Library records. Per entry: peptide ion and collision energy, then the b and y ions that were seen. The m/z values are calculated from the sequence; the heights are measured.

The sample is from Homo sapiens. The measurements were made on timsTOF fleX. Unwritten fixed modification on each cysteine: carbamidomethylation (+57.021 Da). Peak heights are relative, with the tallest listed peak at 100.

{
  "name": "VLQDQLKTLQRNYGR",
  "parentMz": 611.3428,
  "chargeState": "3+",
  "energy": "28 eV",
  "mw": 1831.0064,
  "mz_values": [456.2453, 568.3202, 688.8915, 746.4050, 810.4343, 866.9763],
  "intensity_values": [13, 27, 24, 20, 100, 16],
  "ion": ["b4", "y9^2", "y11^2", "y12^2", "y13^2", "y14^2"]
}

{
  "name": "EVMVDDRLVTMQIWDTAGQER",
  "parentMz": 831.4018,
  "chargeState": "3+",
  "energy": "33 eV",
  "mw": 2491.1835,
  "mz_values": [304.1616, 360.1588, 432.2201, 459.2272, 481.7200, 489.2416, 538.2620, 560.2787, 579.7948, 602.2913, 645.3151, 661.3264, 667.8115, 689.2811, 709.3444, 718.3354, 765.8864, 767.8696, 776.3533, 845.3822, 858.9260, 902.4622, 916.4395, 958.4662, 959.9756, 962.4326, 966.9633, 1002.4819, 1017.4891, 1030.9927, 1057.5347, 1067.0233, 1075.5167, 1132.5436, 1158.5824, 1203.5753, 1289.6228, 1417.6814, 1435.6635, 1530.7655],
  "intensity_values": [39, 18, 16, 21, 47, 62, 65, 14, 81, 65, 48, 45, 43, 33, 90, 64, 65, 10, 100, 16, 74, 18, 53, 33, 33, 78, 38, 19, 45, 6, 33, 25, 25, 48, 28, 66, 40, 43, 27, 9],
  "ion": ["y2", "b3", "y3", "b4", "y8^2", "y4", "y9^2", "y5", "b10^2", "y10^2", "b11^2", "y6", "y11^2", "b6", "b12^2", "y12^2", "b13^2", "y13^2", "y7", "b7", "b14^2", "y15^2", "b15^2", "b8", "y16^2", "y8", "b16^2", "b17^2", "y17^2", "b18^2", "b9", "y18^2", "y9", "y19^2", "b10", "y10", "b11", "b12", "y12", "b13"]
}

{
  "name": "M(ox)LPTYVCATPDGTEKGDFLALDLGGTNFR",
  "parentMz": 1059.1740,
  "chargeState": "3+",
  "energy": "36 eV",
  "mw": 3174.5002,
  "mz_values": [459.2272, 537.2780, 622.2905, 812.4281, 879.4319, 955.9839, 1053.4744, 1062.0238, 1206.5585, 1228.0815, 1277.6157, 1458.1976],
  "intensity_values": [56, 51, 71, 63, 56, 28, 100, 61, 59, 49, 22, 49],
  "ion": ["b4", "y4", "b5", "y15^2", "y8", "y18^2", "b9", "y20^2", "b22^2", "y23^2", "y24^2", "y27^2"]
}

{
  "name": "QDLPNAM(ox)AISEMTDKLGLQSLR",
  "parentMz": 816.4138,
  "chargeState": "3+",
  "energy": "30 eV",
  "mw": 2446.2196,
  "mz_values": [357.1768, 457.7927, 565.8300, 616.3777, 631.3503, 673.3992, 739.3876, 786.4832, 831.4482, 970.4662, 1029.6051, 1046.0322],
  "intensity_values": [17, 60, 64, 46, 100, 16, 25, 28, 32, 38, 9, 89],
  "ion": ["b3", "y8^2", "y10^2", "y5", "y11^2", "y6", "y13^2", "y7", "y15^2", "b9", "y9", "y19^2"]
}

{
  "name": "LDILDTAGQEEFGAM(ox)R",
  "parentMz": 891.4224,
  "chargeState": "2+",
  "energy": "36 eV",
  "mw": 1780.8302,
  "mz_values": [342.2024, 393.1915, 450.2129, 455.2864, 570.3134, 597.2814, 671.3610, 726.3239, 742.3981, 799.4196, 855.3665, 927.4782, 983.4251, 1040.4465, 1056.5208, 1111.4836, 1212.5314, 1327.5583, 1460.6903],
  "intensity_values": [89, 66, 65, 54, 65, 69, 85, 70, 100, 83, 62, 44, 71, 58, 48, 62, 38, 65, 41],
  "ion": ["b3", "y3", "y4", "b4", "b5", "y5", "b6", "y6", "b7", "b8", "y7", "b9", "y8", "y9", "b10", "y10", "y11", "y12", "b14"]
}

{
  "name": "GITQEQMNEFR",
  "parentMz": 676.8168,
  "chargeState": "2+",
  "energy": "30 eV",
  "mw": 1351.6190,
  "mz_values": [322.1874, 400.2191, 451.2299, 529.2617, 565.2729, 657.3203, 696.3134, 788.3607, 824.3719, 902.4036, 953.4146, 1081.4731, 1182.5208],
  "intensity_values": [63, 79, 67, 44, 73, 33, 89, 59, 100, 44, 100, 48, 71],
  "ion": ["y2", "b4", "y3", "b5", "y4", "b6", "y5", "b7", "y6", "b8", "y7", "y8", "y9"]
}

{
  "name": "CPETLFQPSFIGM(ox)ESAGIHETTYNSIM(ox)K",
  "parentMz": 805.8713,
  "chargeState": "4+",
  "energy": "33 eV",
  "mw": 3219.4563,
  "mz_values": [488.1810, 601.2650, 748.3334, 876.3920, 922.4137, 950.9244, 1007.4664, 1081.0006, 1124.5061, 1124.5166, 1173.0431, 1175.0299, 1207.5452],
  "intensity_values": [18, 40, 26, 73, 60, 100, 83, 93, 40, 33, 68, 36, 24],
  "ion": ["b4", "b5", "b6", "b7", "y16^2", "y17^2", "y18^2", "y19^2", "b20^2", "y20^2", "y21^2", "b21^2", "b10"]
}

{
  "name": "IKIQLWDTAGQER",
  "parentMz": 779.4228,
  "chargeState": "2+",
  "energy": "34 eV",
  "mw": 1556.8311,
  "mz_values": [242.1863, 355.2704, 483.3289, 560.2787, 596.4130, 661.3264, 776.3533, 782.4923, 897.5193, 962.4326, 998.5670, 1075.5167, 1203.5753, 1316.6593],
  "intensity_values": [100, 44, 10, 83, 65, 82, 90, 45, 52, 45, 48, 59, 22, 81],
  "ion": ["b2", "b3", "b4", "y5", "b5", "y6", "y7", "b6", "b7", "y8", "b8", "y9", "y10", "y11"]
}

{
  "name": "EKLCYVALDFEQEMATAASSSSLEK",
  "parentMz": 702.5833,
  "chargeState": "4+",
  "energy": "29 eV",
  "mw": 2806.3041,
  "mz_values": [369.1874, 546.7733, 563.3035, 620.3076, 650.3356, 656.3085, 684.8289, 694.3229, 720.3378, 737.3676, 748.8582, 793.3913, 808.4047, 813.3795, 864.4284, 879.4418, 914.4182, 964.9421, 977.5125, 980.4895, 1000.4606, 1051.5266, 1092.5394, 1182.5671],
  "intensity_values": [78, 90, 66, 75, 74, 79, 71, 25, 68, 53, 76, 86, 59, 88, 25, 42, 42, 77, 49, 62, 100, 53, 33, 77],
  "ion": ["y7^2", "b9^2", "y5", "b10^2", "y6", "y13^2", "b11^2", "b5", "y14^2", "y7", "b12^2", "b6", "y8", "b13^2", "b7", "y9", "b15^2", "b16^2", "b8", "y10", "b17^2", "y11", "b9", "y12"]
}

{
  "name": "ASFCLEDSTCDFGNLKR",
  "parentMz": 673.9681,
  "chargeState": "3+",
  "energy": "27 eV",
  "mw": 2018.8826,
  "mz_values": [416.2980, 466.1755, 530.3409, 579.2595, 587.3624, 599.2877, 656.8011, 708.3021, 721.3224, 734.4308, 777.8645, 823.3291, 849.4577, 857.8798, 931.4140, 974.9301, 1009.4884, 1011.4088, 1110.5360, 1197.5681, 1286.4664, 1312.5950],
  "intensity_values": [38, 97, 58, 77, 65, 41, 91, 22, 79, 23, 80, 48, 25, 100, 53, 24, 22, 44, 20, 38, 28, 8],
  "ion": ["y3", "b4", "y4", "b5", "y5", "y10^2", "y11^2", "b6", "y12^2", "y6", "y13^2", "b7", "y7", "y14^2", "y15^2", "y16^2", "y8", "b9", "y9", "y10", "b11", "y11"]
}

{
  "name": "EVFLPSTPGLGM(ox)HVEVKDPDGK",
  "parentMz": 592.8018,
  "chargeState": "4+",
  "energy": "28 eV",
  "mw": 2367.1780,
  "mz_values": [319.1612, 376.1867, 416.2140, 489.2708, 531.2409, 586.3235, 659.3359, 664.3192, 720.8612, 749.3719, 758.4043, 774.4033, 797.8983, 848.4222, 887.4469, 891.9382, 940.4645],
  "intensity_values": [44, 51, 38, 21, 86, 9, 38, 100, 93, 68, 29, 93, 54, 80, 10, 71, 36],
  "ion": ["y3", "b3", "y4", "b4", "y5", "b5", "y6", "y12^2", "y13^2", "y14^2", "y7", "b7", "y15^2", "y16^2", "y8", "y17^2", "y18^2"]
}

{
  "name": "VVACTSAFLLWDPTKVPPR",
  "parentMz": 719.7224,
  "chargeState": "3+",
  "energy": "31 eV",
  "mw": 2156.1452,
  "mz_values": [430.2119, 468.2929, 596.3879, 689.3287, 770.4377, 794.4883, 813.9537, 864.4776, 909.5153, 943.4977, 944.4929, 949.4811, 980.0115, 1321.7627],
  "intensity_values": [42, 68, 8, 37, 51, 25, 71, 42, 27, 48, 10, 24, 100, 27],
  "ion": ["b4", "y4", "y5", "b7", "y13^2", "y7", "y14^2", "y15^2", "y8", "b17^2", "y16^2", "b9", "y17^2", "y11"]
}

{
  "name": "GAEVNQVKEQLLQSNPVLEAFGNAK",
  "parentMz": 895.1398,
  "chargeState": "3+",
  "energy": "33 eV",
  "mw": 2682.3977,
  "mz_values": [258.1085, 357.1768, 389.2143, 478.2458, 523.2875, 536.2827, 542.2751, 580.3090, 598.8171, 599.2784, 607.3198, 623.8250, 655.3591, 687.8542, 698.3468, 719.3884, 736.3624, 744.3963, 762.9045, 800.9383, 819.9259, 826.4418, 849.4465, 864.9676, 868.4523, 917.9865, 948.5149, 974.5286, 993.5364, 1039.0498, 1045.5676, 1074.5684, 1083.5430, 1107.0999, 1148.1027, 1159.6106, 1164.1213, 1196.6270, 1213.6555, 1246.6426, 1269.1533, 1309.7111, 1374.7012, 1437.7697],
  "intensity_values": [44, 32, 30, 31, 44, 34, 65, 37, 58, 6, 61, 39, 37, 49, 22, 32, 29, 32, 34, 40, 53, 36, 100, 39, 29, 23, 22, 71, 30, 32, 96, 26, 6, 42, 26, 50, 40, 44, 28, 11, 34, 12, 11, 5],
  "ion": ["b3", "b4", "y4", "b9^2", "y10^2", "y5", "b10^2", "y11^2", "b11^2", "b6", "y6", "y12^2", "b12^2", "y13^2", "b7", "b13^2", "y7", "y14^2", "b14^2", "y15^2", "b15^2", "b8", "y8", "y16^2", "b16^2", "b17^2", "y9", "b18^2", "y18^2", "b19^2", "y10", "b20^2", "b10", "y20^2", "b21^2", "y11", "y21^2", "b11", "y22^2", "y12", "b24^2", "b12", "y13", "b13"]
}